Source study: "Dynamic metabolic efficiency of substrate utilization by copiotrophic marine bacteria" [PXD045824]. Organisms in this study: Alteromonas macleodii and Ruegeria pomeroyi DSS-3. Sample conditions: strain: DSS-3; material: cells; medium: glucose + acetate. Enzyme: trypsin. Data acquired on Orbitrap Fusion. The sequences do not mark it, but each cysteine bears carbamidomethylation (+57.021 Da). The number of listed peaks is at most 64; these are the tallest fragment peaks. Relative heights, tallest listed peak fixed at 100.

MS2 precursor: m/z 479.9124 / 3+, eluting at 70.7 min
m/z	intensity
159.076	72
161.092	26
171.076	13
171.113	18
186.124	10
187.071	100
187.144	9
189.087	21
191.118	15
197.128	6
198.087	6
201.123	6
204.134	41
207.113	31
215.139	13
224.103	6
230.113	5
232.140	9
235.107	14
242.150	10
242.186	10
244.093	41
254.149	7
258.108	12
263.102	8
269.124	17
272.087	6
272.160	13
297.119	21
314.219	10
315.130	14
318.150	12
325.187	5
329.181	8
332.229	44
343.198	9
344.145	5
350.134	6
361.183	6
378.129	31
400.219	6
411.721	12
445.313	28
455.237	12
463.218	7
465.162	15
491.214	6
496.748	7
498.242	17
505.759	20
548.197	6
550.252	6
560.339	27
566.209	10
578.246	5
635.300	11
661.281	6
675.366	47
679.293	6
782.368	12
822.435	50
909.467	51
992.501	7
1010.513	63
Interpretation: ADAGITSFDDLKGK
Est. probability: 0.99
Runners-up: none in contention
Molecular formula: C62H100N16O23
Monoisotopic mass: 1436.7147 Da
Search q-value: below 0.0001
Source protein: TRAP transporter solute receptor, TAXI family (SPO2187, Q5LRE3)
Organism: Ruegeria pomeroyi
Observed mass: 1436.715 Da
Fragment ions: 204.13 -> y2, 332.23 -> y3, 445.31 -> y4, 560.34 -> y5, 675.37 -> y6, 822.44 -> y7, 411.72 -> y7^2, 909.47 -> y8, 455.24 -> y8^2, 1010.51 -> y9, 505.76 -> y9^2, 187.07 -> b2, 258.11 -> b3, 315.13 -> b4, 186.12 -> y2-18, 314.22 -> y3-18, 272.16 -> y5-17^2, 329.18 -> y6-18^2, 992.50 -> y9-18, 297.12 -> b4-18, 159.08 -> a2, 230.11 -> a3, 161.09 -> internal TS-28, 171.08 -> internal TS-18, 171.11 -> internal GI, 187.14 -> internal IT-28, 189.09 -> internal TS, 197.13 -> internal IT-18, 207.11 -> internal SF-28, 215.14 -> internal IT, 235.11 -> internal SF, 242.15 -> internal AGI, 242.19 -> internal LK, 244.09 -> internal DAG, 263.10 -> internal FD, 343.20 -> internal AGIT, 344.15 -> internal DDL, 350.13 -> internal SFD, 378.13 -> internal FDD, 465.16 -> internal SFDD, 491.21 -> internal FDDL
Another precursor seems to contribute: AFGDNTDGMEVFHHEGR [z=4] - 232.14 -> y2, 361.18 -> y3, 498.24 -> y4, 635.30 -> y5, 782.37 -> y6